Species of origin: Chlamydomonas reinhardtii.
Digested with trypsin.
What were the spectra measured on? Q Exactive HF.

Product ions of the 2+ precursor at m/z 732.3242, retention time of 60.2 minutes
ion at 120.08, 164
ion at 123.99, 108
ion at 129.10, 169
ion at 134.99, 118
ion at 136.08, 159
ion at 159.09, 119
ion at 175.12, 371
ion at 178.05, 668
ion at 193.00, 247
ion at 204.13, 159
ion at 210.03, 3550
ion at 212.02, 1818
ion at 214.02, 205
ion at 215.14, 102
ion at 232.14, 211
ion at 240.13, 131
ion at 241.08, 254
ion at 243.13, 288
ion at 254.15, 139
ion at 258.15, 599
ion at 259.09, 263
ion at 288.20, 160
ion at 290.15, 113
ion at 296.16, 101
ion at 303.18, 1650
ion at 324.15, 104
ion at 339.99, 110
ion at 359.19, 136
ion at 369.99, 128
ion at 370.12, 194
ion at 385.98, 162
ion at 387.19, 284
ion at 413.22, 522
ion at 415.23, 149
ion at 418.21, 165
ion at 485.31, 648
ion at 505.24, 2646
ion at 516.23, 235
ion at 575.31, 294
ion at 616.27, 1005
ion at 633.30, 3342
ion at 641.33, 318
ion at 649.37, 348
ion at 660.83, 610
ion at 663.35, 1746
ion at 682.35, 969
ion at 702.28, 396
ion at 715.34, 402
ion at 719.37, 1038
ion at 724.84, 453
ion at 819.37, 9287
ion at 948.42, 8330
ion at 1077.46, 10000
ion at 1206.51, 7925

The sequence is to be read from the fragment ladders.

Precursor: m/z 732.3242; charge: 2+; neutral mass: 1462.634 Da.

For the y series, read from the C-terminus and start from water plus a proton (19.018):
y1 175.12: +156.10 = R
y2 232.14: +57.02 = G
y3 303.18: +71.04 = A
y4 418.21: +115.03 = D
y5 505.24: +87.03 = S
y6 633.30: +128.06 = Q
y7 819.37: +186.07 = W
y8 948.42: +129.05 = E
y9 1077.46: +129.04 = E
y10 1206.51: +129.05 = E
MH+ minus the last y ion: 257.13 = perhaps A + W, or E + K, or R + T (order unknown)

b series, N-terminal end first, starting from the mass of a proton (1.007):
b 258.15: +257.14 = perhaps E + K, or R + T (order unknown)
b 387.19: +129.04 = E
b 516.23: +129.04 = E

Together the steps give (257.14 Da)EEEWQSDAGR, with each open stretch written as its mass.

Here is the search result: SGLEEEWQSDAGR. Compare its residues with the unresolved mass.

Gap 257.14 -> SGL (257.138)
Total: 1462.632 Da calculated, 1462.634 Da from the precursor.

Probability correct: 99%
Annotated peaks: 159.09 = immonium W, 175.12 = y1, 215.14 = internal LE-CO, 232.14 = y2, 240.13 = b3-H2O, 241.08 = internal EE-H2O, 243.13 = internal LE, 258.15 = b3, 259.09 = internal EE, 303.18 = y3, 359.19 = a4, 387.19 = b4, 418.21 = y4, 505.24 = y5, 516.23 = b5, 616.27 = y6-NH3, 633.30 = y6, 819.37 = y7, 948.42 = y8, 1077.46 = y9, 1206.51 = y10